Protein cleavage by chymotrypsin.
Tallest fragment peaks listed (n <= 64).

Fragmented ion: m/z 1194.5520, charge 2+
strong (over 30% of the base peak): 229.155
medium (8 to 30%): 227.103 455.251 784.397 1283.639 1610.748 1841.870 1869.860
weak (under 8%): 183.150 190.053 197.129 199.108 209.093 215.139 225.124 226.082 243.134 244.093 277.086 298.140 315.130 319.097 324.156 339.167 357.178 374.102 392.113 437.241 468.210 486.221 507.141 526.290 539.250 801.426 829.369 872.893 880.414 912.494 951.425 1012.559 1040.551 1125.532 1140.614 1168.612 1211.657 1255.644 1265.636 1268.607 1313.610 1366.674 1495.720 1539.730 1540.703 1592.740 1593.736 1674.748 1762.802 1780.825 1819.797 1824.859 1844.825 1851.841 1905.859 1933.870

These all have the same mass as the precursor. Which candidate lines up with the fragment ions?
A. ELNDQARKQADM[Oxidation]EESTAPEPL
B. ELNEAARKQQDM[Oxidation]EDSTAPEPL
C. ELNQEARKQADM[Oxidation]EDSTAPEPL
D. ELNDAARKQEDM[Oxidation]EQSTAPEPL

B fits best.

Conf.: near certain, 99%
Fragment annotation:
229.155 y(2) +PL
455.251 y(4) +PE
526.290 y(5) +A
243.134 b(2) +EL
357.178 b(3) +N
486.221 b(4) +E
784.397 b(7) +AAR
912.494 b(8) +K
1040.551 b(9) +Q
1168.612 b(10) +Q
1283.639 b(11) +D
1674.748 b(14) +M[Oxidation]ED
1933.870 b(17) +STA
437.241 y(4)-H2O
225.124 b(2)-H2O
339.167 b(3)-H2O
468.210 b(4)-H2O
539.250 b(5)-H2O
1265.636 b(11)-H2O
1366.674 b(12)-CH4SO
1495.720 b(13)-CH4SO
1610.748 b(14)-CH4SO
829.369 b(14)-NH3²⁺
1844.825 b(16)-H2O
1869.860 b(17)-CH4SO
215.139 a(2)
1012.559 a(9)
1140.614 a(10)
1255.644 a(11)
1905.859 a(17)
199.108 internal-PE-CO
209.093 internal-PE-H2O
226.082 internal-NE-H2O
227.103 internal-PE
244.093 internal-NE
277.086 internal-M[Oxidation]E
298.140 internal-APE
315.130 internal-NEA
324.156 internal-PEP
374.102 internal-DM[Oxidation]E-H2O
392.113 internal-DM[Oxidation]E
507.141 internal-DM[Oxidation]ED